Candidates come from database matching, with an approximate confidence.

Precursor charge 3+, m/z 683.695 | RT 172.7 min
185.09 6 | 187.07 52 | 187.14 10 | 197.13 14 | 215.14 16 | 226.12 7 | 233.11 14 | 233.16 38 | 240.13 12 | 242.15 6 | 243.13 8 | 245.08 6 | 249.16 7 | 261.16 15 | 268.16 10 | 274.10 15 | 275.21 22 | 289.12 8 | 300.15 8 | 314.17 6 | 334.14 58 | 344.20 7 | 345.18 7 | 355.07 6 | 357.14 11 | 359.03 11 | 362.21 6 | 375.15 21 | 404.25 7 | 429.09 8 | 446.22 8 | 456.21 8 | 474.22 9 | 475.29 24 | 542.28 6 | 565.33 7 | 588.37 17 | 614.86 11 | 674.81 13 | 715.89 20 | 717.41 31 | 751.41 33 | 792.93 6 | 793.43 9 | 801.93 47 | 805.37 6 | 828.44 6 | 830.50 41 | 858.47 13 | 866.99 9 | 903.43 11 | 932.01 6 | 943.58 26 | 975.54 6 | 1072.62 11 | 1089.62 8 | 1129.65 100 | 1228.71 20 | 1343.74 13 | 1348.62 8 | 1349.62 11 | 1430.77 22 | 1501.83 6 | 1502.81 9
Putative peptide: GEFLTASDVGELLEIAEKK, very strong, 99%
Modifications: none
Share of listed intensity explained: 76%
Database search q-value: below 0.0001
Protein match: Phosphoglucomutase/phosphomannomutase family protein (CT0260, Q8KFR2)
Protein positions: 124-142
Matched peaks: 1129.65: y10, 334.14: b3, 187.07: b2, 801.93: y15^2, 830.50: y7, 233.16: int FL-CO, 751.41: y14^2, 717.41: y6, 943.58: y8, 475.29: y4, 1430.77: y13, 275.21: y2, 375.15: int TASD, 1228.71: y11, 715.89: y13^2, 588.37: y5, 215.14: int LT, 261.16: int FL, 274.10: int ASD, 197.13: int LT-H2O, 1343.74: y12, 858.47: y16^2, 614.86: y11^2, 1072.62: y9, 187.14: int LT-CO, 793.43: y15-H2O^2 iso1, 300.15: int GEL, 243.13: int EL, 344.20: int FLT-H2O, 404.25: y3, 565.33: y10^2, 362.21: int FLT, 932.01: y17^2, 792.93: y15-H2O^2, 314.17: int EIA

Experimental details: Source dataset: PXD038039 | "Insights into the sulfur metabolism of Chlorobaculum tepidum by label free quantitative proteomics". Origin (species): Chlorobaculum tepidum TLS. Conditions of this sample: material: whole cell lysate; time: 20 hours post incubation. Protein digestion was performed with trypsin. Fragmented by HCD.